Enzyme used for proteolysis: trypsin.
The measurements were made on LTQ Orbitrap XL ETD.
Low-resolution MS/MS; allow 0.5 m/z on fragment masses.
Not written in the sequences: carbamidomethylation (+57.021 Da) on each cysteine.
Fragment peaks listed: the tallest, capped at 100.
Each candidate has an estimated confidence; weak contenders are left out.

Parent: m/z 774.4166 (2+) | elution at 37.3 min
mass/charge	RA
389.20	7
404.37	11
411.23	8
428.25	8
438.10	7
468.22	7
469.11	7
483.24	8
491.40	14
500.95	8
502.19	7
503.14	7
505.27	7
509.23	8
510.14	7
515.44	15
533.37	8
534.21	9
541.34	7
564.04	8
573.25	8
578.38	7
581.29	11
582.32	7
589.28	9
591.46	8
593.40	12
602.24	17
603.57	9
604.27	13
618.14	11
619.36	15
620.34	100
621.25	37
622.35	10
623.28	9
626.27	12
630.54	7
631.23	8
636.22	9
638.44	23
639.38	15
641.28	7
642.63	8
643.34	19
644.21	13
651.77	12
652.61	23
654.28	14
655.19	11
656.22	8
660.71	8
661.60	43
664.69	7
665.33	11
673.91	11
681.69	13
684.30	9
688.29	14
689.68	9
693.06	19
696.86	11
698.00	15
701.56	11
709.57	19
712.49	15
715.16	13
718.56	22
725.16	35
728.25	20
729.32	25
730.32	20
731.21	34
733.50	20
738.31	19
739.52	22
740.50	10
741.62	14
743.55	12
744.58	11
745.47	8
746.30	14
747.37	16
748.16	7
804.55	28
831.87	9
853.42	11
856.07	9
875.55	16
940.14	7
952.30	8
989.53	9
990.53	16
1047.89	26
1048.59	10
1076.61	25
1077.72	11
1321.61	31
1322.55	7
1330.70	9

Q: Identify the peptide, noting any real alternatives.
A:
#1 LISGTSNAALSESVAK (0.99)

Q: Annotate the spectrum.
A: 404.37 y4, 533.37 y5 +E, 620.34 y6 +S, 733.50 y7 +L, 804.55 y8 +A, 875.55 y9 +A, 989.53 y10 +N, 1076.61 y11 +S, 1321.61 y14 +SGT, 661.60 y14++, 1330.70 b14, 541.34 b6-H2O, 621.25 y6 isotope, 1077.72 y11 isotope, 1322.55 y14 isotope

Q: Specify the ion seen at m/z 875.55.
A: The ion observed at m/z 875.55 is y9. It represents the last 9 residues (AALSESVAK), charge 1+.

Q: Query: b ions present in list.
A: b14.

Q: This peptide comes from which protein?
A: ribose-phosphate diphosphokinase (TCDM_01624, V5DQE3), residues 40 to 55.